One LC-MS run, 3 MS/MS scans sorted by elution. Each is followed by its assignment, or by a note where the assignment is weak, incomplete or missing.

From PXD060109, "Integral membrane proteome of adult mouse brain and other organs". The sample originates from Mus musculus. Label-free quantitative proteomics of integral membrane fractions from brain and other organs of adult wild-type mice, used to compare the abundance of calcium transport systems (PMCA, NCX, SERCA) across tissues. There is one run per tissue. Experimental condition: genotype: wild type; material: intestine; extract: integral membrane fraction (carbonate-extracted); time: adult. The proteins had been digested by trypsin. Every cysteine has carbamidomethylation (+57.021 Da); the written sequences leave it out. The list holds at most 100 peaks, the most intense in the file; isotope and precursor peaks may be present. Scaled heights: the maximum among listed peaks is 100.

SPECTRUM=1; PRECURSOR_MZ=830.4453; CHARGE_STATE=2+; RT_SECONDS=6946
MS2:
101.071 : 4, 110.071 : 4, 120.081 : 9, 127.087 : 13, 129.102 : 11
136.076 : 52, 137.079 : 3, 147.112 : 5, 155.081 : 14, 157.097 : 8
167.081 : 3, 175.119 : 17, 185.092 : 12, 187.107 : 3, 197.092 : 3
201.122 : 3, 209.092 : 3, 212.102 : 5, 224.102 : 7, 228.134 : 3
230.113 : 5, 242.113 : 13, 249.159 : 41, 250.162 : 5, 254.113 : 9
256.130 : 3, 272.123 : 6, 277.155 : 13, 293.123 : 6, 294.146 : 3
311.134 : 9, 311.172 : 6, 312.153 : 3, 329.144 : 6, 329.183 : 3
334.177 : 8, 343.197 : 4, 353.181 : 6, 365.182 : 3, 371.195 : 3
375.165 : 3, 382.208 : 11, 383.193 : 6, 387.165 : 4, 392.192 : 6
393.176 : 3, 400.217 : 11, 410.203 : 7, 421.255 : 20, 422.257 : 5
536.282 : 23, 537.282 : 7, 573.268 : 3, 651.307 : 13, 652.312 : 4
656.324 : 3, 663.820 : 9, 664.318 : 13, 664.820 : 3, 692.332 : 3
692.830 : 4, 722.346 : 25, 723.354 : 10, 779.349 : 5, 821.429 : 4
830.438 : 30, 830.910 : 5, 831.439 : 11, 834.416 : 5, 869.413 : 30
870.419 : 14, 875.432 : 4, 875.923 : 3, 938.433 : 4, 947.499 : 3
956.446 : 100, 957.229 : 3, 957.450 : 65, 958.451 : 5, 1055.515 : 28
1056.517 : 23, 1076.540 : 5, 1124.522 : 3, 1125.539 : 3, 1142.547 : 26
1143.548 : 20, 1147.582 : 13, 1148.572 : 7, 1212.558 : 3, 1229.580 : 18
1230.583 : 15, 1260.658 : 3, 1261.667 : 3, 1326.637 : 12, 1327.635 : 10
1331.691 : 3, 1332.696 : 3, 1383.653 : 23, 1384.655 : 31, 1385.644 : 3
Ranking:
#1 QTVAIAELTEELQSK, 90%
Ion assignments: precursor²⁺ (830.438) | y10 (1147.582) | b4-H2O (382.208) | y1-H2O (129.102) | b4 (400.217) | b4-NH3 (383.193) | b3-H2O (311.172) | b2 (230.113) | b2-H2O (212.102) | y9 (1076.540) | y1 (147.112) | y7 (834.416) | precursor-H2O²⁺ (821.429) | a1 (101.071) | b3-NH3 (312.153) | b3 (329.183) | y12+i (1332.696) | y11 (1260.658) | y11+i (1261.667) | y8 (947.499) | y12 (1331.691)

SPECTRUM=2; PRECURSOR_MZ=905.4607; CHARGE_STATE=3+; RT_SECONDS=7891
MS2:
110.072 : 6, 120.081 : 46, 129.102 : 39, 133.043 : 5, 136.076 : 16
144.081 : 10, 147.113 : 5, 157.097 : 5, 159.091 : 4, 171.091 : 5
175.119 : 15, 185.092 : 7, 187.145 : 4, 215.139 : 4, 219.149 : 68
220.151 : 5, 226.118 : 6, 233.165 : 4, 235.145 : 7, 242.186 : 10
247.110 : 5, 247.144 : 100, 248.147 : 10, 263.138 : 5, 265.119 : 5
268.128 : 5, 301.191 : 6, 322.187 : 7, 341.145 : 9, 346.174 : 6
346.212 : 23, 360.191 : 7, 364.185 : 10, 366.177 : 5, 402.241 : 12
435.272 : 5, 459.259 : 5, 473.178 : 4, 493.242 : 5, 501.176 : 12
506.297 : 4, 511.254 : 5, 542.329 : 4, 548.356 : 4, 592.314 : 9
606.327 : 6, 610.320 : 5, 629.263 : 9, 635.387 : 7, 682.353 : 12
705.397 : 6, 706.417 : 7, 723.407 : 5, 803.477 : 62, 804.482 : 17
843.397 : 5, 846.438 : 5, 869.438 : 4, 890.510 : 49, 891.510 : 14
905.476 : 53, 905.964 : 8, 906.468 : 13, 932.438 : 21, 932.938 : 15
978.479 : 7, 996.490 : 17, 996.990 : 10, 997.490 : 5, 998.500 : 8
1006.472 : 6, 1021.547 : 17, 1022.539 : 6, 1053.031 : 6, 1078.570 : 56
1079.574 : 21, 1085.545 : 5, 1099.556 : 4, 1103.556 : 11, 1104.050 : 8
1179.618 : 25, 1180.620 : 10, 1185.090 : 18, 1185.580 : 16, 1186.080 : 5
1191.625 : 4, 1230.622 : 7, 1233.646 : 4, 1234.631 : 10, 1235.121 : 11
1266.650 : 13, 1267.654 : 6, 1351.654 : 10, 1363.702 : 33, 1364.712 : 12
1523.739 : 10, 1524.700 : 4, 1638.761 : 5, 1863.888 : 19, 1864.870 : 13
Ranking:
#1 VFVYTLKPQDCPSTGMSPASLLFR, 99%
Ion assignments: b2 (247.144) | a2 (219.149) | y7 (803.477) | y10 (1078.570) | y8 (890.510) | imm F (120.081) | y13 (1363.702) | y11 (1179.618) | b3 (346.212) | y10+i (1079.574) | y17²⁺ (932.438) | y17 (1863.888) | y21²⁺ (1185.090) | y18²⁺ (996.490) | y9 (1021.547) | y7+i (804.482) | imm Y (136.076) | y17²⁺+i (932.938) | y1 (175.119) | y8+i (891.510) | y12 (1266.650) | y7²⁺ (402.241) | y13²⁺ (682.353) | y13+i (1364.712) | int. PQDC (501.176) | y20²⁺ (1103.556) | y22²⁺ (1234.631) | int. VYT (364.185) | int. LK (242.186) | y11+i (1180.620) | y14 (1523.739) | b11 (1351.654) | y18²⁺+i (996.990) | b2+i (248.147) | int. PQD (341.145) | b5-H2O (592.314) | y20²⁺+i (1104.050) | y5 (635.387) | y2 (322.187) | int. VY-CO (235.145) | y6 (706.417) | int. PS (185.092) | int. VYT-H2O (346.174) | y12+i (1267.654) | y19²⁺ (1053.031) | int. PQ (226.118) | b6-H2O (705.397) | y15 (1638.761) | int. YT-H2O (247.110) | b6 (723.407) | int. VY (263.138) | imm C(cam) (133.043) | y18²⁺+2i (997.490) | int. YT (265.119) | int. PS-CO (157.097) | a2+i (220.151) | b5 (610.320) | int. FVYT (511.254) | y3 (435.272) | int. TL (215.139) | int. YTLK (506.297) | y4 (548.356) | b10 (1191.625) | int. TL-CO (187.145)

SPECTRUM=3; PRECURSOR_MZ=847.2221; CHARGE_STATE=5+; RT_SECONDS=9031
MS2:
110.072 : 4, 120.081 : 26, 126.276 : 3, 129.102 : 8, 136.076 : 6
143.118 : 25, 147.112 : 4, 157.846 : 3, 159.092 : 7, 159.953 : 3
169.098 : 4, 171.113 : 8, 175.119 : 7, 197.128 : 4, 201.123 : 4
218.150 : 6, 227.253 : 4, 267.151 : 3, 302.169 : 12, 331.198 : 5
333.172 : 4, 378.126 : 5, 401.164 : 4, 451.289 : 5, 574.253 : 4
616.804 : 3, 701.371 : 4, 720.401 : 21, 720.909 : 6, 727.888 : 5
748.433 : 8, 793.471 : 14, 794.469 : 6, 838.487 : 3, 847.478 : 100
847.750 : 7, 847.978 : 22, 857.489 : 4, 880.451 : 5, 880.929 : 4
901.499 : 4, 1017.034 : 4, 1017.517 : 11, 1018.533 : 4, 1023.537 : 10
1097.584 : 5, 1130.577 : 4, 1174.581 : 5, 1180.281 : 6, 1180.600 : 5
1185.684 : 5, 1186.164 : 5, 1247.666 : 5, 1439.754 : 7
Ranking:
#1 GLDDFFPAWVNHAMHTSIFPFSLFETILRPHNYPSK, 60%
Ion assignments: imm F (120.081) | a2 (143.118) | int. TSI (302.169) | y17²⁺ (1023.537) | y1-H2O (129.102) | b2 (171.113) | imm W (159.092) | imm Y (136.076) | y21²⁺ (1247.666) | y12²⁺ (727.888) | y3 (331.198) | int. DDF (378.126) | b4 (401.164) | y15²⁺ (901.499) | y1 (147.112) | imm H (110.072)